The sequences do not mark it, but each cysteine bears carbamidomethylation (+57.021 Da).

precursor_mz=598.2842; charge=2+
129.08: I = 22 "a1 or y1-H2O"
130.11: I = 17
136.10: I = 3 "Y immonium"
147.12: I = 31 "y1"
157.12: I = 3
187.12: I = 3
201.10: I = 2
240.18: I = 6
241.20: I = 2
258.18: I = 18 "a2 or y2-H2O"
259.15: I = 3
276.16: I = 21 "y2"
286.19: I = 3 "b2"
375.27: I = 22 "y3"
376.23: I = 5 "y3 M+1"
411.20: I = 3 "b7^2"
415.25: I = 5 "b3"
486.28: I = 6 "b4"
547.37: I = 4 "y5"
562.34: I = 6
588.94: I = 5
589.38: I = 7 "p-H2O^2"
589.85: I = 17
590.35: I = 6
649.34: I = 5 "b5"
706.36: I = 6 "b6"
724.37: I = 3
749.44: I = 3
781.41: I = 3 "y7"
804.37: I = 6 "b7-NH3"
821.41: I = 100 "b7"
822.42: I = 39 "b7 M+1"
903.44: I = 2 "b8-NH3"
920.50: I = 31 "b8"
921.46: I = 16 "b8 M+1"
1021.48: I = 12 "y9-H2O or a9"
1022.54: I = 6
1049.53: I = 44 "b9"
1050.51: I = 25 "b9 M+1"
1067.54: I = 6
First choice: REEAYGDVEK
Estimated confidence: almost certain
PTMs: none | Formula: C50H78N14O20 | Monoisotopic mass: 1194.5517 Da | Precursor error: +1.8 ppm | Explained intensity: 83% | Source protein: AAA family ATPase, CDC48 subfamily (Nmar_1223, A9A5W4) | Protein positions: 288-297 | Species: Nitrosopumilus maritimus | Measured neutral mass: 1194.554 Da | Residues the ladder does not order: R1-E2

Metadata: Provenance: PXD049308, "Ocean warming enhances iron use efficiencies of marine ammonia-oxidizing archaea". The biological material was derived from Nitrosopumilus maritimus SCM1. Experimental condition: strain: SCM1; material: whole cells; medium: trace metal clean medium with 1 mM ammonia. Proteins were cut into peptides with trypsin. The mass spectrometer was Orbitrap Fusion. Low-resolution MS/MS; allow 0.5 m/z on fragment masses.